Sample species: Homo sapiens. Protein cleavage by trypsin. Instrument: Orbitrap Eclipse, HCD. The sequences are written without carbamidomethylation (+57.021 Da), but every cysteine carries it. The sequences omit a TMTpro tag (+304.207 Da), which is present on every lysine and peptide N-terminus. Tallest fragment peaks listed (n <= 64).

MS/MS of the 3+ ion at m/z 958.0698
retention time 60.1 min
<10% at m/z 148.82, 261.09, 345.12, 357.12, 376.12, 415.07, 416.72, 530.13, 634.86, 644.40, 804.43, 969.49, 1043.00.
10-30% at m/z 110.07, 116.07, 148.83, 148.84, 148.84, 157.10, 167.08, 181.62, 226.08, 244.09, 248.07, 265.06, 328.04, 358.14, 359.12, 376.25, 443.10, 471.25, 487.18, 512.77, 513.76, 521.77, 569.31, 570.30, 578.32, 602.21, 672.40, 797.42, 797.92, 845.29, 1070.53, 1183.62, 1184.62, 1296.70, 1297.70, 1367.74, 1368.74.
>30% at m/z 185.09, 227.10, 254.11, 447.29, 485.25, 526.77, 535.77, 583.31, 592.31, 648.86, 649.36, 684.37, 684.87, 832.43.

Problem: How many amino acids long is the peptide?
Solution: Peptide length = 22 residues.

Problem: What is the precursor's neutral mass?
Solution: 2871.188 Da, obtained as 3 × (m/z − 1.00728).

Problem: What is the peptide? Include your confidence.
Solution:
#1 AAPQCHTLLAPEMEDNEMSCS(ph)P (prob. 95%)

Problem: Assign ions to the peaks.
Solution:
110.07  Imm-H
116.07  y1+
185.09  y2-H3PO4+
226.08  int. NE-H2O
227.10  int. PE
244.09  int. NE
248.07  int. SC
261.09  int. EM
265.06  y2-H2O+
328.04  int. CS(ph)
345.12  y3-H3PO4+
358.14  int. PEM
359.12  int. EDN
376.12  int. MED
376.25  b1+
415.07  int. SCS(ph)
443.10  y3+
447.29  b2+
485.25  b6++
487.18  int. PEME
526.77  b7-H2O++
530.13  y4+
535.77  b7++
583.31  b8-H2O++
592.31  b8++
602.21  int. PEMED
644.40  a4+
648.86  b9++
649.36  b9++ isotope
672.40  b4+
684.37  b10++
684.87  b10++ isotope
797.42  b12++
797.92  b12++ isotope
804.43  a5+
832.43  b5+
969.49  b6+
1070.53  b7+
1183.62  b8+
1184.62  b8+ isotope
1296.70  b9+
1297.70  b9+ isotope
1367.74  b10+
1368.74  b10+ isotope

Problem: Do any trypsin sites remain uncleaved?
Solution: The peptide contains none.